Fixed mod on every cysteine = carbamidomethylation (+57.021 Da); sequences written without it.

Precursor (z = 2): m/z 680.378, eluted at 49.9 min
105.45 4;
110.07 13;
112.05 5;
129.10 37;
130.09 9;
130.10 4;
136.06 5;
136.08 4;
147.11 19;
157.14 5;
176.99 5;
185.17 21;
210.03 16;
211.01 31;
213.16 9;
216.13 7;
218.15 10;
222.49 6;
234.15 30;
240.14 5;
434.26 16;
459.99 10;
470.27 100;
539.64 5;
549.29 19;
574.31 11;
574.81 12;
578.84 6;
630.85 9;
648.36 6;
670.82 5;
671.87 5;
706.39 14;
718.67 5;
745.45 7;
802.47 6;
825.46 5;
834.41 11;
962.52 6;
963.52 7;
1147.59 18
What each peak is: y1-H2O 129.10; y2 234.15; a2 185.17; y1 147.11; y5 549.29; y11 1147.59; y4 434.26; y11²⁺ M+1 574.81; y8 834.41; y11²⁺ 574.31; y1-NH3 130.09; y12²⁺ 630.85; b2 213.16; y2-H2O 216.13; y9 M+1 963.52; y6 648.36; y9 962.52; parent-NH3²⁺ 671.87
Proposed peptide: VIGQKDAVN(+0.98)SISK (near certain, 99%)
Monoisotopic mass: 1358.7405 Da | Backbone bonds with an ion: 9 of 12 | Species: Staphylococcus aureus | Stretches of unproven order: G3-Q4, D6-A7, S10-I11

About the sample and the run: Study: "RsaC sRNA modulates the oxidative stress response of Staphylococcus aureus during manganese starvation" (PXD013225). The analysed material came from Staphylococcus aureus. The peptides come from proteins digested with trypsin.